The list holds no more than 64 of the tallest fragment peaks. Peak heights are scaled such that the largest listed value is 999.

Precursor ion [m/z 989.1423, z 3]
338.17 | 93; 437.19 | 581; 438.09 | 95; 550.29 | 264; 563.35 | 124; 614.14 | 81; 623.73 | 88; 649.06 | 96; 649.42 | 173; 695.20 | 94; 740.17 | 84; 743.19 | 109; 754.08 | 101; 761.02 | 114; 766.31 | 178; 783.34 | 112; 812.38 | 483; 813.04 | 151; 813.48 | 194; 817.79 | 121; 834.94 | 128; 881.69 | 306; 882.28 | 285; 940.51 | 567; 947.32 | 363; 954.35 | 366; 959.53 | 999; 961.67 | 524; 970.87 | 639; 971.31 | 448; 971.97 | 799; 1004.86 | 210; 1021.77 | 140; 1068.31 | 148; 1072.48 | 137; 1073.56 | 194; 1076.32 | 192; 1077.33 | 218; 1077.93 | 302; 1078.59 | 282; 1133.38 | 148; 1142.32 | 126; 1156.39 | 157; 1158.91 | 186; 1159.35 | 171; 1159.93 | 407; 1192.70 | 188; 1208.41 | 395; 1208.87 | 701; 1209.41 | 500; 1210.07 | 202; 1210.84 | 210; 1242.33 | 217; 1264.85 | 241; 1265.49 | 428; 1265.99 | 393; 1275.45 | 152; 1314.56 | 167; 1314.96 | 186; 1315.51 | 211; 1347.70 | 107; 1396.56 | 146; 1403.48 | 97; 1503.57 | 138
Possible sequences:
* SGDSALTEGNYFFLMEMLFYVLVYR (probable)
Mods: none | Monoisotopic mass: 2964.4078 Da | Mass error: -0.9 ppm | Intensity explained: 36% | Bonds covered: 12 of 24 | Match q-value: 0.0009 | Source protein: ER membrane protein complex subunit 2 (EMC2, P47133) | Location: 40-64 | Organism: Saccharomyces cerevisiae | Order taken from the database: S1-F12, L14-M15
Fragment assignments:
338.17 y2
437.19 y3
438.09 y3 isotope
550.29 y4
614.14 b7-H2O
649.42 y5
695.20 b13++
812.38 y6
817.79 b15++
881.69 b16++
947.32 b17++
959.53 y7
1072.48 y8
1077.93 b19++
1158.91 b20++
1208.87 b21++
1242.33 b12
1265.49 b22++
1314.56 b23++ or y10-H2O
1396.56 b24++

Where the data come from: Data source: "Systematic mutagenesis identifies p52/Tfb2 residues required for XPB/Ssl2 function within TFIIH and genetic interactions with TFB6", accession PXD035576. The material is from Saccharomyces cerevisiae. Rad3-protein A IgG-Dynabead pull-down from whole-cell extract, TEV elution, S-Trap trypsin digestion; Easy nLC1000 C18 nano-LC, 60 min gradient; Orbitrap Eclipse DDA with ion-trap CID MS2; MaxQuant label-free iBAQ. Sample conditions: material: Rad3-protein A immunoprecipitate (TFIIH) from whole-cell extract; medium: CSM minus leucine; extract: IgG pull-down, TEV elution, trypsin digest. Peptides were produced with trypsin as the protease. MS/MS acquired on Orbitrap Eclipse. MS2 resolution: low (0.5 m/z tolerance).